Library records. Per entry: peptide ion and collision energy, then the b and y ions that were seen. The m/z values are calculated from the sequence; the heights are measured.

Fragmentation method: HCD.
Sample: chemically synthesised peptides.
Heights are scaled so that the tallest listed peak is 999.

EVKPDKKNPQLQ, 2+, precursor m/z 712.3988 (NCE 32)
1) [147.076]=142 = y1
2) [260.160]=221 = y2
3) [485.272]=406 = y4
4) [534.296]=250 = y9^2
5) [598.343]=391 = y10^2
6) [639.364]=259 = b11^2
7) [727.410]=135 = y6
8) [970.532]=122 = y8
9) [1067.584]=999 = y9

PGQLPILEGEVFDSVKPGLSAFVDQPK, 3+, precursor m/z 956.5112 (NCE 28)
1) [147.113]=88 = y1
2) [155.081]=52 = b2
3) [244.166]=148 = y2
4) [283.140]=999 = b3
5) [396.224]=751 = b4
6) [493.277]=68 = b5
7) [606.361]=62 = b6
8) [643.859]=125 = y12^2
9) [719.445]=91 = b7
10) [736.909]=75 = y14^2
11) [848.488]=125 = b8
12) [891.457]=91 = y8
13) [917.491]=59 = y17^2
14) [1010.523]=122 = y19^2
15) [1075.044]=127 = y20^2
16) [1131.586]=121 = y21^2
17) [1158.615]=414 = y11
18) [1236.655]=541 = y23^2
19) [1581.816]=70 = b15

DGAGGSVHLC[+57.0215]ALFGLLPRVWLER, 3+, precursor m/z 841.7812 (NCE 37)
1) [173.056]=284 = b2
2) [175.119]=556 = y1
3) [244.093]=142 = b3
4) [301.114]=23 = b4
5) [304.162]=28 = y2
6) [341.151]=19 = b8^2
7) [358.136]=47 = b5
8) [417.246]=29 = y3
9) [445.168]=85 = b6
10) [478.277]=87 = y7^2
11) [544.236]=29 = b7
12) [603.325]=58 = y4
13) [619.872]=89 = y10^2
14) [681.295]=188 = b8
15) [693.406]=113 = y11^2
16) [702.393]=71 = y5
17) [749.948]=140 = y12^2
18) [785.467]=260 = y13^2
19) [794.379]=70 = b9
20) [865.482]=999 = y14^2
21) [922.024]=963 = y15^2
22) [954.410]=34 = b10
23) [961.009]=31 = b19^2
24) [990.554]=846 = y16^2
25) [1025.447]=60 = b11
26) [1040.088]=131 = y17^2
27) [1083.604]=94 = y18^2
28) [1112.115]=69 = y19^2
29) [1138.531]=40 = b12
30) [1140.625]=159 = y20^2
31) [1342.621]=55 = b14